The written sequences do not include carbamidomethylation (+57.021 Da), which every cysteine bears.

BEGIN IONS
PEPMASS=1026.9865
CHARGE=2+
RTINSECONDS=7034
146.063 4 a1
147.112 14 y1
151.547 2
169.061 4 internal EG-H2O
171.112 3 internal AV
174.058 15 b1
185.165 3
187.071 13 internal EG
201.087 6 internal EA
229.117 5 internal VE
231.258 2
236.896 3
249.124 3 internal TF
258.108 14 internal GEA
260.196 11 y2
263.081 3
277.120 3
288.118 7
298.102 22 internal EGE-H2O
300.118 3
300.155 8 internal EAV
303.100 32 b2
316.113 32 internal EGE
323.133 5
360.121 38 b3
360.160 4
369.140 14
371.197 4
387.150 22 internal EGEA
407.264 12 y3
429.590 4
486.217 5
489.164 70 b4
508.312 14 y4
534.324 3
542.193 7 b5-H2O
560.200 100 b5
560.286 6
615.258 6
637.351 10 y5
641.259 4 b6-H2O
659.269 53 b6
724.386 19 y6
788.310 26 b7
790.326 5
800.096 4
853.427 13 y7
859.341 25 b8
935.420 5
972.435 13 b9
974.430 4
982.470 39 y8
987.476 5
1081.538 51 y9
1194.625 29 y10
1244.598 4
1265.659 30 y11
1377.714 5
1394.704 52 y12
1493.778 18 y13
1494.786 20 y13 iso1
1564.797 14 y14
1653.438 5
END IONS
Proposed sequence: (+42.01)-MEGEAVEAIVEESETFIK, probability 99%
Formula: C89H141N19O34S | Monoisotopic mass: 2051.9609 Da | Error: -1.2 ppm | Explained intensity: 88% | Bonds covered: 17 of 17 | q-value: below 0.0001 | Organism: Mus musculus | Order not shown by the fragments: none

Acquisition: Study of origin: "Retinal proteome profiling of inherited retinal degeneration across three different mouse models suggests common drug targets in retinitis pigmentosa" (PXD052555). Organism: Mus musculus. Frozen retinas ground in liquid nitrogen, lysed in SDC buffer, reduced with TCEP, alkylated with chloroacetamide, digested with Lys-C and trypsin, desalted on C18; label-free DDA LC-MS/MS on Q Exactive, MaxQuant/MaxLFQ quantification. Experimental condition: material: retina; genotype: Pde6b rd10 homozygous; health: retinitis pigmentosa model; time: postnatal day 38; setting: dark rearing to postnatal day 28, then cyclic light rearing for 9 days; sex: male. Cleaved with trypsin. Data were collected with HCD fragmentation on Q Exactive.